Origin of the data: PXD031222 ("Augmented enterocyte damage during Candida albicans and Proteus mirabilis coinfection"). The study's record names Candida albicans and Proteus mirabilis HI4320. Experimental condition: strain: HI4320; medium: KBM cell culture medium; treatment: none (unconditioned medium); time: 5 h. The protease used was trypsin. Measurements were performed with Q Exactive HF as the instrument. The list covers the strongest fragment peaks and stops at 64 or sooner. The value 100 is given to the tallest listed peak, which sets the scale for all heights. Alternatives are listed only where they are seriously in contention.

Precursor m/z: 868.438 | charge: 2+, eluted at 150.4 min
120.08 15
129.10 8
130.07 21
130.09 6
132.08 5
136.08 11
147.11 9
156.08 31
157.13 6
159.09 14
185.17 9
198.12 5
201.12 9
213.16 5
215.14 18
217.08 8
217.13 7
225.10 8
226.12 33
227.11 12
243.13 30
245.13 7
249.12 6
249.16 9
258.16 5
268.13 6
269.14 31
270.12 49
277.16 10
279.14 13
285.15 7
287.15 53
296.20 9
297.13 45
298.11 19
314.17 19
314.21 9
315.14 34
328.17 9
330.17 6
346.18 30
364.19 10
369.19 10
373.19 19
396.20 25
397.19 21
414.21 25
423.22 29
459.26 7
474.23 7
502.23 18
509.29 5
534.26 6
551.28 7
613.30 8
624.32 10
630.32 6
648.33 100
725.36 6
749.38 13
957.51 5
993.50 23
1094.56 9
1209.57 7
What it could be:
1. QWVIDTPFTPQFEK [high, 99%]
Chemical formula: C83H118N18O23
Monoisotopic mass: 1734.8617 Da
Share of listed intensity explained: 64%
Taxon: Proteus mirabilis
Neutral mass: 1734.861 Da
Residues whose order the peaks leave open: Q1-W2, P7-F8, F12-E13
Peak identities:
immonium F 120.08
y1-18 129.10
y1-17 130.09
y1 147.11
immonium W 159.09
internal VI-28 185.17
internal PQ-28 198.12
internal VI 213.16
internal DT 217.08
internal PF-28 217.13
internal PQ 226.12
internal PF 245.13
internal FT 249.12
a2 287.15
b2-18 297.13
b2-17 298.11
b2 315.14
internal IDT 330.17
internal TPF 346.18
internal PQF 373.19
b3-18 396.20
b3-17 397.19
b3 414.21
y3 423.22
internal FTPQ 474.23
internal PQFE 502.23
b4-18 509.29
y4-17 534.26
y4 551.28
b5-18 624.32
y5-18 630.32
y5 648.33
b6-18 725.36
y6 749.38
y8 993.50
y9 1094.56
y10 1209.57